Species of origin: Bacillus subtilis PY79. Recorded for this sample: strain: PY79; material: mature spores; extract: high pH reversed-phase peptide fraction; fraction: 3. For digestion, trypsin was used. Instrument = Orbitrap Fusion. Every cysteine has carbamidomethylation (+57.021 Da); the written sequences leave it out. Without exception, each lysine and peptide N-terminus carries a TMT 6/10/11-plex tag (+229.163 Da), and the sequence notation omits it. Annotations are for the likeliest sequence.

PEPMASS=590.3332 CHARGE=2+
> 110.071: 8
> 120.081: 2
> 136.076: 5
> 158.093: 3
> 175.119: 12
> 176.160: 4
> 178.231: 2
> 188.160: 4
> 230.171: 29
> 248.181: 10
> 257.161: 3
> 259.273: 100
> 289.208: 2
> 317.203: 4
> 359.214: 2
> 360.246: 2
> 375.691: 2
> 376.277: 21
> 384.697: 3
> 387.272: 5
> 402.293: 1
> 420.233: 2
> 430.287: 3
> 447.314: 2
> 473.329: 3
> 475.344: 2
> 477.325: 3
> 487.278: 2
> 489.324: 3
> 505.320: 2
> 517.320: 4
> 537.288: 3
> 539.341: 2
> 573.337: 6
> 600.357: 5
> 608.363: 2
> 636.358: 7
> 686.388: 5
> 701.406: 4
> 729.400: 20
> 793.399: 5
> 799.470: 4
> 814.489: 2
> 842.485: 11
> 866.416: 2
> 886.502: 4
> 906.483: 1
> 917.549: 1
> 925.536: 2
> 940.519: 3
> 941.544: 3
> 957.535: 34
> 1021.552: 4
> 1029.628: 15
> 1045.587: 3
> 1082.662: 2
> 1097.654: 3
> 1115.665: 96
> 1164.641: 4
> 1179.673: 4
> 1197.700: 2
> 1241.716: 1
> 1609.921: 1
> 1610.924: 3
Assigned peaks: y1-NH3 (158.093) | y1 (175.119) | whole tag (230.171) | y2-NH3 (257.161) | a1 (289.208) | b1 (317.203) | y6^2 (375.691) | y3 (387.272) | a2 (402.293) | b2 (430.287) | a3 (489.324) | b3 (517.320) | b4-CH4SO (600.357) | y6-CH4SO (686.388) | b5-CH4SO (729.400) | b5 (793.399) | y7-CH4SO (799.470) | b6-CH4SO (842.485) | b6 (906.483)
Putative peptide: SLSM[+15.9949]ELVR 90%
Chemical formula: C47[13C]4H91N12[15N]O16S; Bond coverage: 6 of 7; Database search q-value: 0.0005; Source protein: Fructose-1,6-bisphosphatase class 2 (glpX, Q03224); Residues: 4-11; Taxon: Bacillus subtilis; Observed mass: 1178.652 Da; Residues whose order the peaks leave open: M4-E5